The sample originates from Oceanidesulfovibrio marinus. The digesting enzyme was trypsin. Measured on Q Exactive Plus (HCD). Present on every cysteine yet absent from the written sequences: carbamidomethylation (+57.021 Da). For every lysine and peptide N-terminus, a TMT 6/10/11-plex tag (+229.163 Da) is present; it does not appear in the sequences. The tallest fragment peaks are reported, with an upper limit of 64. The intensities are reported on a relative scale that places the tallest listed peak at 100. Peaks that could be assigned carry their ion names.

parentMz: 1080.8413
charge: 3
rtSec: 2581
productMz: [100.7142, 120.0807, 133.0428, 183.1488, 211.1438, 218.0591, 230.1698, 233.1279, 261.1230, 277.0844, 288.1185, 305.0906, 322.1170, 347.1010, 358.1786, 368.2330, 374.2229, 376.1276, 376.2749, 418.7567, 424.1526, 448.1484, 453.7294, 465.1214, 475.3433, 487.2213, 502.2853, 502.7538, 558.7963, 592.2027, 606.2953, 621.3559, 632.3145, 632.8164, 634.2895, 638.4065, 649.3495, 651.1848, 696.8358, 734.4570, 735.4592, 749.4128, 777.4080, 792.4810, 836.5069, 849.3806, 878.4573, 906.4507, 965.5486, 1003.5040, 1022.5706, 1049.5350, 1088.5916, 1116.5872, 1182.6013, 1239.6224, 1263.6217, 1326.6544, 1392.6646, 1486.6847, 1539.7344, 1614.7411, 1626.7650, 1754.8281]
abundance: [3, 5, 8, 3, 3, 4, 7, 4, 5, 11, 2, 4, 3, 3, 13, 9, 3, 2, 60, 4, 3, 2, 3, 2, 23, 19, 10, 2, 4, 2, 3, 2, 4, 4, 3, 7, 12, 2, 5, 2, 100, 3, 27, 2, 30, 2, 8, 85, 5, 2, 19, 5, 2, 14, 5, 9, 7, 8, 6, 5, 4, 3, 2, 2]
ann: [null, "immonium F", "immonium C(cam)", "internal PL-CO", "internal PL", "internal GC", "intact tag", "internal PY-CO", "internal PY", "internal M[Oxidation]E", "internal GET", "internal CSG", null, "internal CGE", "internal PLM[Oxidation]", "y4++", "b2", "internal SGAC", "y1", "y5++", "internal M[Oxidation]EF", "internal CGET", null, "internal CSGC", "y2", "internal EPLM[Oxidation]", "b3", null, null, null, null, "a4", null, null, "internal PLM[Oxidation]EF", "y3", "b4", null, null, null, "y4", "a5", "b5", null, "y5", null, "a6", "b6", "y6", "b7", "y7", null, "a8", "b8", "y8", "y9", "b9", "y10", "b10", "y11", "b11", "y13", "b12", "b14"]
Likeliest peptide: GSQFQEPLM[Oxidation]EFSGACSGCGETPYVK (firm)
Molecular formula: C134[13C]8H216N32[15N]2O46S3 | Share of listed intensity explained: 93% | Backbone bonds with an ion: 22 of 24 | Observed mass: 3239.502 Da